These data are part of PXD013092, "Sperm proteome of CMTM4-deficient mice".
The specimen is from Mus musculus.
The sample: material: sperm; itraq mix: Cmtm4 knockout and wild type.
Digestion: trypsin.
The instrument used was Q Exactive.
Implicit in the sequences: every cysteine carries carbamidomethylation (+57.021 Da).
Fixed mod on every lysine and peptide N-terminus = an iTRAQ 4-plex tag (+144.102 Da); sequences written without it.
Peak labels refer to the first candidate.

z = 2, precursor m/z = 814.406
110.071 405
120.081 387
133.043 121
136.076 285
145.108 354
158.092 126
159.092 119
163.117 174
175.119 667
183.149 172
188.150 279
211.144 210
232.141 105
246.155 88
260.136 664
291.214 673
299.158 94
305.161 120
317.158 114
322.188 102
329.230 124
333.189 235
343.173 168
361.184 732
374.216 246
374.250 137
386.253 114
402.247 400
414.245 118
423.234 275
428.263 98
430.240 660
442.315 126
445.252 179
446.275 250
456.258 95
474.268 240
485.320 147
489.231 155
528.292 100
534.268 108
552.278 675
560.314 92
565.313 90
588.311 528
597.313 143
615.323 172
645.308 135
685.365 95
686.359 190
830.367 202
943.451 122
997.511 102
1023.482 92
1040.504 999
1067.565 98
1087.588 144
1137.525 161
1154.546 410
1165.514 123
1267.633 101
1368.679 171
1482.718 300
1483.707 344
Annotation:
120.081 F immonium
136.076 Y immonium
145.108 whole tag
158.092 y1-NH3
175.119 y1
183.149 internal PL-CO
211.144 internal PL
232.141 a1
260.136 b1
305.161 y2-NH3
322.188 y2
333.189 a2
343.173 b2-H2O
361.184 b2
423.234 y3
446.275 a3
456.258 b3-H2O
474.268 b3
489.231 internal PLYD
534.268 y4-H2O
552.278 y4
560.314 a4
588.311 b4
685.365 b5
830.367 y6
943.451 y7
1023.482 y8-NH3
1040.504 y8
1137.525 y9-NH3
1154.546 y9
1267.633 y10
1368.679 y11
Putative peptide: DTINPLYDETFR
P(correct): 99%
Also possible: none in contention
Elemental formula: C70[13C]3H110N17[15N]O24
Protein match: Synaptotagmin-like protein 4 (Sytl4, Q9R0Q1)
Residues: 420-431
Species: Mus musculus
Precursor neutral mass: 1626.797 Da
Order not fixed by the main ion series: Y7-D8